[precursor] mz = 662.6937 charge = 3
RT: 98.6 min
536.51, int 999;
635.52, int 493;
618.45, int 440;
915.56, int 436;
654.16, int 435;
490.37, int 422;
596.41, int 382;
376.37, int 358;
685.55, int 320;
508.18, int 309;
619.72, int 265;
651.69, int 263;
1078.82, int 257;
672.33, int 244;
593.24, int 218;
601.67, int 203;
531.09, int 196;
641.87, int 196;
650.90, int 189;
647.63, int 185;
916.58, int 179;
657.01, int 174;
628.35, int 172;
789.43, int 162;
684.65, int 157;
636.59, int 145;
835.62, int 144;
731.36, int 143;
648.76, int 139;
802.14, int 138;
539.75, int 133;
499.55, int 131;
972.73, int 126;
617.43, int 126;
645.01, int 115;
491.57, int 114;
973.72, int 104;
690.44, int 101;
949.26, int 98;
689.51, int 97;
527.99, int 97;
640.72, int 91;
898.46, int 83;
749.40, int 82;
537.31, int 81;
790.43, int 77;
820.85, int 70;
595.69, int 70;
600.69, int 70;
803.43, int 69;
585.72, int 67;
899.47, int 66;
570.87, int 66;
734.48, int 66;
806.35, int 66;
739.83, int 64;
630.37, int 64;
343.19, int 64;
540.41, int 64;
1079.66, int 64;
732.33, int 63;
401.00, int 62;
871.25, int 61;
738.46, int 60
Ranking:
#1 QFAAQANAIGPWIQNK(+229.16) (0.99)
Modifications: a TMT 6/10/11-plex tag on K16
Molecular formula: C88[13C]4H141N24[15N]O24
Precursor error: -4.7 ppm
Intensity explained: 40%
Cleavages seen: 8 of 15
Protein: Alpha-actinin-2 (Actn2, Q9JI91)
Taxon: Mus musculus
Precursor neutral mass: 1985.059 Da
Labelled peaks:
ion	m/z
y1	376.37
y2	490.37
y6²⁺	508.18
y7²⁺	536.51
y8²⁺	593.24
b6	617.43
y3	618.45
b12²⁺ or y9²⁺	628.35
parent-H2O³⁺	657.01
y10²⁺	685.55
b7 or y4	731.36
y13²⁺	820.85
b9	915.56
b9 M+1	916.58
b10	972.73

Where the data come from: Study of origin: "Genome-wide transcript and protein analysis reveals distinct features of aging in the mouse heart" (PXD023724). organism=Mus musculus. Protease: trypsin. Fragmentation by CID; spectra measured on Orbitrap Fusion. Fragment masses are of low resolution, good to about 0.5 m/z.